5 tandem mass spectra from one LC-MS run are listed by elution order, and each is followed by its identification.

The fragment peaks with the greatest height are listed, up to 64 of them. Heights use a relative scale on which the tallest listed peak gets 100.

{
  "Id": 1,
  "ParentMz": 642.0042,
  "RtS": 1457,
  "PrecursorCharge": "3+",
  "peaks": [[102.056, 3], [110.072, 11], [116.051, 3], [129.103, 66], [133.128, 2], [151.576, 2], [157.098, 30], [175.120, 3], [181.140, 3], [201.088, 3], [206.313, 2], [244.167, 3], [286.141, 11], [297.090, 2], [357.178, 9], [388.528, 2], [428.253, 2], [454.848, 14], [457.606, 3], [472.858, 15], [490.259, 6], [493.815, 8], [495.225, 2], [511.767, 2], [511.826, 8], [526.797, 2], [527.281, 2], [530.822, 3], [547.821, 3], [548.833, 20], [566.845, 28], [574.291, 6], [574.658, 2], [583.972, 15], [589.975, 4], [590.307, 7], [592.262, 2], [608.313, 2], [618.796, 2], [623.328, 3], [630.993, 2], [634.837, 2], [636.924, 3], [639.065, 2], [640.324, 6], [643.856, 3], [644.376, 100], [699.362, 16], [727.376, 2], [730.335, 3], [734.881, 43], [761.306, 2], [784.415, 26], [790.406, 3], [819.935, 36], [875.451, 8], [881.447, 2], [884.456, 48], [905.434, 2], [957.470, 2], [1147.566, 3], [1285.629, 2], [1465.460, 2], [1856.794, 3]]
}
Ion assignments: y6 790.406; y7 +D 905.434; y10 +GGK 1147.566; y10(2+) 574.291; y12(2+) +IH 699.362; y13(2+) +A 734.881; y14(2+) +V 784.415; y15(2+) +A 819.935; y16(2+) +E 884.456; y16(3+) 589.975; b2 +GV 157.098; b3 +E 286.141; b4 +A 357.178; b6 +VA 527.281; y16-18(2+) 875.451; a2 129.103; int(EA) 201.088; immonium E 102.056; immonium H 110.072; y16(3+)+i 590.307
Shortlist:
* GVEAVAIHGGKDQEERTK, probability 90%

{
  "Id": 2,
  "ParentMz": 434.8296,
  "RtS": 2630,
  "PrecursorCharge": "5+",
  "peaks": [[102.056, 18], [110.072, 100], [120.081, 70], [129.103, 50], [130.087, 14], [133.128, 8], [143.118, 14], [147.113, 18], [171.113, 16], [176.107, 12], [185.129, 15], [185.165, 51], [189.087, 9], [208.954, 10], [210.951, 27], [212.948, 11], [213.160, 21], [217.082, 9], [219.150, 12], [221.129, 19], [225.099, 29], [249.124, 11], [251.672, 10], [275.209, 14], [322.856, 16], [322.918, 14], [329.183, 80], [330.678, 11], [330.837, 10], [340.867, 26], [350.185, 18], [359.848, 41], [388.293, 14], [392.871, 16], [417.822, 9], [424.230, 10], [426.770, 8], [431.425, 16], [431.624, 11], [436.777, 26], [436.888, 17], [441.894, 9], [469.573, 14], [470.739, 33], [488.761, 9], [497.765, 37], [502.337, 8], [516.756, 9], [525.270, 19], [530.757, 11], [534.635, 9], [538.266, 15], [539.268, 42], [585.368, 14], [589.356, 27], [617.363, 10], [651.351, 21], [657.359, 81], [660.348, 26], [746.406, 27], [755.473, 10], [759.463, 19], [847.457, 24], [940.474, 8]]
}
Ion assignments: y1 +K 147.113; y2 +K 275.209; y3 +L 388.293; y4 +N 502.337; y4(2+) 251.672; y5 +D 617.363; y6 +E 746.406; y7 +T 847.457; y7(2+) 424.230; y8(2+) +F 497.765; b2 +SH 225.099; b9 940.474; b9(2+) 470.739; b10(2+) +H 539.268; b10(3+) 359.848; b11(3+) +V 392.871; b12(3+) +F 441.894; y1-18 129.103; y1-17 130.087; y8-18(2+) 488.761; b10-17(2+) 530.757; prec-17(5+) 431.425; int(GL-28) 143.118; int(GL) 171.113; int(LV-28) 185.165; int(LV) 213.160; int(FT-28) 221.129; int(FT) 249.124; immonium E 102.056; immonium H 110.072; immonium F 120.081; prec-17(5+)+i 431.624
Shortlist:
* SHKGM(ox)GLVNHVFTEDNLKK, probability 99%

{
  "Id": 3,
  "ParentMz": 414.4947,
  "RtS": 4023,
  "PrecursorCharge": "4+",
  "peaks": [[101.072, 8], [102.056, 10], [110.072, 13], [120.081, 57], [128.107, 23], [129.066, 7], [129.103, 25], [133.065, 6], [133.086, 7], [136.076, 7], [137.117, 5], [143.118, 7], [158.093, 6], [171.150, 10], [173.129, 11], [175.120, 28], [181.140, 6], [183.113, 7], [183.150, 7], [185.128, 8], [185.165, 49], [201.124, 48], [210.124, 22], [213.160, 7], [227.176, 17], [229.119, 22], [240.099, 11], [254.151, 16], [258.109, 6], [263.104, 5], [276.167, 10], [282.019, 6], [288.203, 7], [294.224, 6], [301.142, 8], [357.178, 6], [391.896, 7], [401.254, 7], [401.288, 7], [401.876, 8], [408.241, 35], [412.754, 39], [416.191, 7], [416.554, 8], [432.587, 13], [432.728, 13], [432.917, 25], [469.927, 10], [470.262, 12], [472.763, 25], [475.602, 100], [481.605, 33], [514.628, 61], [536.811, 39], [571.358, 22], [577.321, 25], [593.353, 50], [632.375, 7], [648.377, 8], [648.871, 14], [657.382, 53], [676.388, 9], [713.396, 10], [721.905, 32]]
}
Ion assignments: y1 +R 175.120; y2 +L 288.203; y3 +L 401.288; y6(2+) +ERE 408.241; y7(2+) +E 472.763; y8(2+) +K 536.811; y9(2+) +L 593.353; y10(2+) +Q 657.382; y11(2+) +E 721.905; y11(3+) 481.605; y12(3+) +V 514.628; b2 +LV 213.160; b4 +EQ 470.262; y1-17 158.093; y10-18(2+) 648.377; y10-17(2+) 648.871; y11-17(2+) 713.396; a2 185.165; int(VE-28) 201.124; int(LL) 227.176; int(VE) 229.119; int(EQ-18) 240.099; int(EQ) 258.109; int(VEQ) 357.178; immonium Q 101.072; immonium E 102.056
Shortlist:
* LVEQLKEERELLR, probability 99%

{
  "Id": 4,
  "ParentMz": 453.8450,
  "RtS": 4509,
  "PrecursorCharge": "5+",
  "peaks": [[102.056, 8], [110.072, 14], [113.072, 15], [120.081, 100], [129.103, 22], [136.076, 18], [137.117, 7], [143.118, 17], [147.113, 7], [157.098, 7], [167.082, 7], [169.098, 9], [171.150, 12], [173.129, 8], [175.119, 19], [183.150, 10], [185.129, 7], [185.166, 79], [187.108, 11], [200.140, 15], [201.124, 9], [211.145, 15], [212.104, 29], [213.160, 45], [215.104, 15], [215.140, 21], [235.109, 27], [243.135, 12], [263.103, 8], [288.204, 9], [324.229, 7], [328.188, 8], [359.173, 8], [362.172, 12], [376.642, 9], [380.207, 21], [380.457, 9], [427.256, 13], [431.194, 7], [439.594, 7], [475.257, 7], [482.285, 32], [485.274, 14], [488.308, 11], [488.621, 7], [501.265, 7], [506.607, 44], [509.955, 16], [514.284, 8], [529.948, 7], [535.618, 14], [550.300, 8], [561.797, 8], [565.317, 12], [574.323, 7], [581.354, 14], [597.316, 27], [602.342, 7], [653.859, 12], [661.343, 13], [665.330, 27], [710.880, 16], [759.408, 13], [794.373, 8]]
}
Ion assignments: y1 +R 175.119; y2 +L 288.204; y4 +GH 482.285; y5 +V 581.354; y9(2+) 561.797; y10(2+) +A 597.316; y11(2+) +I 653.859; y12(2+) +N 710.880; y13(2+) +P 759.408; y13(3+) 506.607; y14(3+) +S 535.618; b2 +VI 213.160; b4 +VD 427.256; b5 +F 574.323; y10-64(2+) 565.317; a2 185.166; int(VG-28) 129.103; int(VG) 157.098; int(IA) 185.129; int(VD-28) 187.108; int(AK) 200.140; int(PN) 212.104; int(VD) 215.104; int(FS) 235.109; int(DF) 263.103; int(IVD) 328.188; int(VDF) 362.172; int(IVDF) 475.257; immonium E 102.056; immonium H 110.072; immonium F 120.081
Shortlist:
* VIVDFSSPNIAKEM(ox)HVGHLR, probability 99%

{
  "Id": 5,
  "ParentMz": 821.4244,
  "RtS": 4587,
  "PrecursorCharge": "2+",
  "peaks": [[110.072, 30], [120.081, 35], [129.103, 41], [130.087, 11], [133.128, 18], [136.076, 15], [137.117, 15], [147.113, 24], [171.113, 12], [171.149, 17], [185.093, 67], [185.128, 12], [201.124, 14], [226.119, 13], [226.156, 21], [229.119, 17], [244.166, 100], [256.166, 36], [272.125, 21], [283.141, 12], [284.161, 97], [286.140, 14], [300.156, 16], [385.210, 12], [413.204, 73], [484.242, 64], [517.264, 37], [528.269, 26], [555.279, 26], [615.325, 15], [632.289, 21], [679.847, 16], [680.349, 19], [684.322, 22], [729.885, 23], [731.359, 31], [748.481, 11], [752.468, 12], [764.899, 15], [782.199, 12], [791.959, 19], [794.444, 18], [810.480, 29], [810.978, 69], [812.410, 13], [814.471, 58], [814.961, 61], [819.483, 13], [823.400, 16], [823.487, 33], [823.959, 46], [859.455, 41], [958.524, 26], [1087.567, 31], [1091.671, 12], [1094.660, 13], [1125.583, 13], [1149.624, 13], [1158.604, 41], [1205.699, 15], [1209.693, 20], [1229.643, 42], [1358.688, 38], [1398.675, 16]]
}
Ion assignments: y1 +K 147.113; y2 +P 244.166; y5 +GSE 517.264; y6 +D 632.289; y7 +V 731.359; y8 +K 859.455; y9 +V 958.524; y10 +E 1087.567; y11 +A 1158.604; y12 +A 1229.643; y12(2+) 615.325; y1-18 129.103; y1-17 130.087; y2-18 226.156; int(AAE) 272.125; int(AEV) 300.156
Shortlist:
* (carb)-AAVQAAEVKVDGSEPK, probability 90%

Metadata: The sample analysed here came from Homo sapiens. Experimental condition: strain: SH-SY5Y; material: cells; genotype: tetracycline-inducible TrkA expression, induced; treatment: NGF, unstimulated control (SILAC mix); method: Q Exactive, triple SILAC labelling; extract: TrkA interactome pull-down; silac time points: 0, 5, 10 min. Digestion protease: trypsin. Peptide fragmentation: HCD.